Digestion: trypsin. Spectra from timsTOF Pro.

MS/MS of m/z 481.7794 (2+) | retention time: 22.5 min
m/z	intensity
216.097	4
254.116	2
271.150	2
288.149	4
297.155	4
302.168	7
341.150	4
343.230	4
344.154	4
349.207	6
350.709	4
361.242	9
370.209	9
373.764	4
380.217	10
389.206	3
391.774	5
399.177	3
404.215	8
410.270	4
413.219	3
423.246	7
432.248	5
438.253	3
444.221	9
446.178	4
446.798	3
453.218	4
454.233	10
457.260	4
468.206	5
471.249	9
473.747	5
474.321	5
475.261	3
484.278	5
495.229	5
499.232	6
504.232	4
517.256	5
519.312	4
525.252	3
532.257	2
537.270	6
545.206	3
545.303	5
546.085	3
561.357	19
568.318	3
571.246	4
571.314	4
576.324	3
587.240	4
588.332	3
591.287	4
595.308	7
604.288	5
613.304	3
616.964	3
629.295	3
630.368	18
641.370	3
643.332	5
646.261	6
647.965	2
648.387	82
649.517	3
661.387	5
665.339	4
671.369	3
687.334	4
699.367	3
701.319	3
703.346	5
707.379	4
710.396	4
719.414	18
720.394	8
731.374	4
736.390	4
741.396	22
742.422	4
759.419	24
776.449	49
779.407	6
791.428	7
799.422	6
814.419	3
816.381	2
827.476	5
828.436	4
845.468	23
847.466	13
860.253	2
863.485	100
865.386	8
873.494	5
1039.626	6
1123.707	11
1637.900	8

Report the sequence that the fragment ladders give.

For the precursor at m/z 481.7794 in charge state 2+, the neutral mass is 961.544 Da.

y-ion series, C-terminus onward, starting at 19.018 (water plus a proton):
y? 361.242: +342.224 = a stretch of undetermined residues
y? 474.321: +113.079 = L/I
y? 561.357: +87.036 = S
y? 648.387: +87.030 = S
y? 776.449: +128.062 = Q
y? 863.485: +87.036 = S
The whole peptide (MH+) lies 99.07 above the last y ion, matching V

Partial sequence: VSQSSL[gap 342.224]. Mass does not tell L from I, so L stands for either.

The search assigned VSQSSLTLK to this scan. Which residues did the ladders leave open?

342.224 = TLK (calculated 342.227)
Calculated mass 961.544 Da; observed 961.544 Da.

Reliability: 0.99
What each peak is: 216.097 (int. SQ), 297.155 (b3-H2O+), 302.168 (int. SLT), 343.230 (y3-H2O+), 361.242 (y3+), 380.217 (y7-NH3++), 423.246 (y8-H2O++), 432.248 (y8++), 474.321 (y4+), 561.357 (y5+), 630.368 (y6-H2O+), 648.387 (y6+), 703.346 (b7+), 759.419 (y7-NH3+), 776.449 (y7+), 799.422 (b8-NH3+), 845.468 (y8-H2O+), 863.485 (y8+)